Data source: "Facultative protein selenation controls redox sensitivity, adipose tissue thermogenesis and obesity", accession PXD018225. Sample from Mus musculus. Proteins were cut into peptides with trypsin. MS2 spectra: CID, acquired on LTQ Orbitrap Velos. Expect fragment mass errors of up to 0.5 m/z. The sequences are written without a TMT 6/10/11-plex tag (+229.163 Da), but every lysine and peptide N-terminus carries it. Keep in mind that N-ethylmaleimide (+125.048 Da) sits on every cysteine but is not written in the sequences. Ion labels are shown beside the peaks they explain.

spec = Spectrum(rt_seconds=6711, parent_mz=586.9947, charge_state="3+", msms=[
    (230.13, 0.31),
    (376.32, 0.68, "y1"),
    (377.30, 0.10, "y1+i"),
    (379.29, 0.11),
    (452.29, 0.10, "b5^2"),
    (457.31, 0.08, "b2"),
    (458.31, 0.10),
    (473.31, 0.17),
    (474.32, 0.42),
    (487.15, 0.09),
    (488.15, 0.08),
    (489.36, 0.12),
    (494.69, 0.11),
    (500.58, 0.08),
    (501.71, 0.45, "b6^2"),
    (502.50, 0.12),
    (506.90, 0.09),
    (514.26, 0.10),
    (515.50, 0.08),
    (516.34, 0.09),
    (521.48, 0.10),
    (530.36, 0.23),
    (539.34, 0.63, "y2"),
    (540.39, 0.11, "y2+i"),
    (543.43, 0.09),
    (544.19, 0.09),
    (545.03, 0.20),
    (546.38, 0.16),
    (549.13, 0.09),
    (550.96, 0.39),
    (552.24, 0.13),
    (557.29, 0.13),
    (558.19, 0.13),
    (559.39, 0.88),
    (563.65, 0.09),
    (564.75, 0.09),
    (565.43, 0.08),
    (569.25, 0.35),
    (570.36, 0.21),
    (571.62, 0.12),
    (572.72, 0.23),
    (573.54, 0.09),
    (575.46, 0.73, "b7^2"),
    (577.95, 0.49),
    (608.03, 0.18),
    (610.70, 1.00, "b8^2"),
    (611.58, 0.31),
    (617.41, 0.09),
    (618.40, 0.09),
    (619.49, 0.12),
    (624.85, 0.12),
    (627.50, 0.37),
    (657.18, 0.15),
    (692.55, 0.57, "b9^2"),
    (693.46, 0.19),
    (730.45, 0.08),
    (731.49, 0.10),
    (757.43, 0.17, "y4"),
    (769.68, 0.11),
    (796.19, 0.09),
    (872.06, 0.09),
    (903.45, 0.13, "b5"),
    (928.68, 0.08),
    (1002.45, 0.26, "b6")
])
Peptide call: NLACFVFAYK
Reliability: 99%
Other contenders: nothing close
Modified residues: only the fixed ones
Elemental formula: C79[13C]8H129N15[15N]2O19S
Calculated mass: 1757.9580 Da
Intensity explained: 37%
Bonds covered: 6 of 9
Observed mass: 1757.962 Da
Order not fixed by the main ion series: N1-L2, A3-F5